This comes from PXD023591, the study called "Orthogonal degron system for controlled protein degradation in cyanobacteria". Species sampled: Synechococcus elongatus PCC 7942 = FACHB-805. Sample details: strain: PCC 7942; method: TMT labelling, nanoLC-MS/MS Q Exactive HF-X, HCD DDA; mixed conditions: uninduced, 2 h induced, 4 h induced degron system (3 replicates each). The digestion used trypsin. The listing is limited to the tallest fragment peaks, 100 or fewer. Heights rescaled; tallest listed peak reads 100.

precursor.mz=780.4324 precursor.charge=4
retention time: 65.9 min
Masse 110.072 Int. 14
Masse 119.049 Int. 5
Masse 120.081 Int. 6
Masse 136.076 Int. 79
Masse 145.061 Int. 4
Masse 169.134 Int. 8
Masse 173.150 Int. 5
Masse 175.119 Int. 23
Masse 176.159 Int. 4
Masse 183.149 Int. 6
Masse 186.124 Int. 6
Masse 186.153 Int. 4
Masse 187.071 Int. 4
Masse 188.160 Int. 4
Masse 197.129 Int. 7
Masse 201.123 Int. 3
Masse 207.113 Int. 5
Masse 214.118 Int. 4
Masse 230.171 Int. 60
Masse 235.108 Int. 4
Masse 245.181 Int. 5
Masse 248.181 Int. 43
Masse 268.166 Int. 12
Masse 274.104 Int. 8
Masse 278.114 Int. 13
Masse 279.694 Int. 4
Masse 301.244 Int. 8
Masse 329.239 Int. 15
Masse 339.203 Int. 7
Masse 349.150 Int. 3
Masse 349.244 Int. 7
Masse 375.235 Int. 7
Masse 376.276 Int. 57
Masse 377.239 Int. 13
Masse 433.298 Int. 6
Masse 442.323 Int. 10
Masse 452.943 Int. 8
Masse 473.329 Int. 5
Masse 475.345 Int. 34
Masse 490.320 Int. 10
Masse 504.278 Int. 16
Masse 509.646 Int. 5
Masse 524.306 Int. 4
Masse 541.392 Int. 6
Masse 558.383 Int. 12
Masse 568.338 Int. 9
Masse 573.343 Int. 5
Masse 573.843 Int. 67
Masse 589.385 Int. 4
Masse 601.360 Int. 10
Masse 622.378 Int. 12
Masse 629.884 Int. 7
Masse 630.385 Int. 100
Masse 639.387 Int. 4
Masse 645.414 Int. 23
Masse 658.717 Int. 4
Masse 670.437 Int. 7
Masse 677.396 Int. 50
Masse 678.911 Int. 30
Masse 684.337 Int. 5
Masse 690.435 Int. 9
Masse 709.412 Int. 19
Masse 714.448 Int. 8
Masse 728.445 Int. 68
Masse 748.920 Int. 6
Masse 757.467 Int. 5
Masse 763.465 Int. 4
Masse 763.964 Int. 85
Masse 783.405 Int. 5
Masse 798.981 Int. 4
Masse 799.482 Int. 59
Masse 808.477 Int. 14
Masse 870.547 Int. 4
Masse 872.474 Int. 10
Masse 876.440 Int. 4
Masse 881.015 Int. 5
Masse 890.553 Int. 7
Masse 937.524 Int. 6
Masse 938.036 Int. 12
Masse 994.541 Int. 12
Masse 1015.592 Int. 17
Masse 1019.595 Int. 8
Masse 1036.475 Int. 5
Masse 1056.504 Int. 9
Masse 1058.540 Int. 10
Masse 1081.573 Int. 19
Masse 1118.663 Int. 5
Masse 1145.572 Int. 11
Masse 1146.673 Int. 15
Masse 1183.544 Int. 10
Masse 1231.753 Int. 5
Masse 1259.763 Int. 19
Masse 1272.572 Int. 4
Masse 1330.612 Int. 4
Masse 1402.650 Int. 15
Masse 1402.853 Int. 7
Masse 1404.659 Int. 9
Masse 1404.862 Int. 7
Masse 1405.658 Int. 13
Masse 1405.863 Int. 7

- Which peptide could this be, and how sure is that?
  [TMT6plex]-IK[TMT6plex]ETTDLPVAAYNVSGEYSM[Oxidation]VK[TMT6plex]
ID confidence: 99%

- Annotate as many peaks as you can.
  {"136.076": "imm. Y", "145.061": "SG internal", "169.134": "PV-28 internal", "186.124": "NV-28 internal", "187.071": "GE internal", "197.129": "PV internal", "207.113": "AY-28 internal", "214.118": "NV internal", "230.171": "cleaved tag", "235.108": "AY internal", "268.166": "PVA internal", "274.104": "SGE internal", "278.114": "YN internal", "339.203": "PVAA internal", "349.150": "AYN internal", "376.276": "y1", "475.345": "y2", "558.383": "y3-64", "573.843": "b6(2+)", "622.378": "y3", "630.385": "b7(2+)", "645.414": "y4-64", "678.911": "b8(2+)", "709.412": "y4", "728.445": "b9(2+)", "763.964": "b10(2+)", "799.482": "b11(2+)", "808.477": "y5-64", "872.474": "y5", "881.015": "b12(2+)", "937.524": "y6-64", "938.036": "b13(2+)", "994.541": "y7-64", "1058.540": "y7", "1081.573": "y8-64", "1145.572": "y8", "1146.673": "b6", "1259.763": "b7"}
Further peaks fit a co-eluting peptide: [TMT6plex]-VLVESITVGGK[TMT6plex] (2+), giving y2 433.298, b2 442.323, y3 490.320, b3 541.392, y4 589.385, b4 670.437, y5 690.435, b5 757.467, b6 870.547, y7 890.553, y8 1019.595, y9 1118.663, y10 1231.753